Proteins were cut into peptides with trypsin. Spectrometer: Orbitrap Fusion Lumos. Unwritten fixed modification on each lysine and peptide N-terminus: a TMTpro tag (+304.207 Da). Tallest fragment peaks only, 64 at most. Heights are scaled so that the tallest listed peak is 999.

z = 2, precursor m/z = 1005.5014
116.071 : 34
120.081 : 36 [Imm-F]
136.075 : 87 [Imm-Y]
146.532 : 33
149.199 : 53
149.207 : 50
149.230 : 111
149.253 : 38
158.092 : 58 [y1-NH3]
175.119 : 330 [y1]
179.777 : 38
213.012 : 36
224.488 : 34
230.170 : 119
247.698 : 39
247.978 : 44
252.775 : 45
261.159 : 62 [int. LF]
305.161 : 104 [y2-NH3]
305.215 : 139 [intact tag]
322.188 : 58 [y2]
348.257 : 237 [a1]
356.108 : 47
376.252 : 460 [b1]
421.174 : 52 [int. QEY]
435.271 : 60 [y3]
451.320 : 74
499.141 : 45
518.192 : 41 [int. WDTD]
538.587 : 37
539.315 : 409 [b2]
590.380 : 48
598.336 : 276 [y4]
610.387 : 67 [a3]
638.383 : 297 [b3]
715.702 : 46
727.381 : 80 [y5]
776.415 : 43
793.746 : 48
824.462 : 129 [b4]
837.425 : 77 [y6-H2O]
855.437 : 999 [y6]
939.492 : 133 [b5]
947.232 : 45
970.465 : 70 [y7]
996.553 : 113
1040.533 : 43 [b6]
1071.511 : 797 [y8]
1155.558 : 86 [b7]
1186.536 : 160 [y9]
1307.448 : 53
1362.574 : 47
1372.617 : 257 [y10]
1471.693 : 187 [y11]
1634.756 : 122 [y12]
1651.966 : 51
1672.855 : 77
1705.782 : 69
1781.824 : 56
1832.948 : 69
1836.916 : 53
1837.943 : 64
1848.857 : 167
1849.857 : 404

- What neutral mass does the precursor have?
  By the relation M = (m/z − 1.00728) × 2, M is 2008.988 Da.

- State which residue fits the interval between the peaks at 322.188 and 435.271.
  It works out to 113.083, which fits leucine or isoleucine (L/I) (residue mass 113.084).

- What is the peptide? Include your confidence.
  AYVWDTDQEYLFR
Est. probability: 99%

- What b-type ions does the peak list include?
  b1, b2, b3, b4, b5, b6 and b7.

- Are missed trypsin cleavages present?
  Zero.

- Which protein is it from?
  Collectrin (Cltrn, Q9ESG4), residues 39 to 51.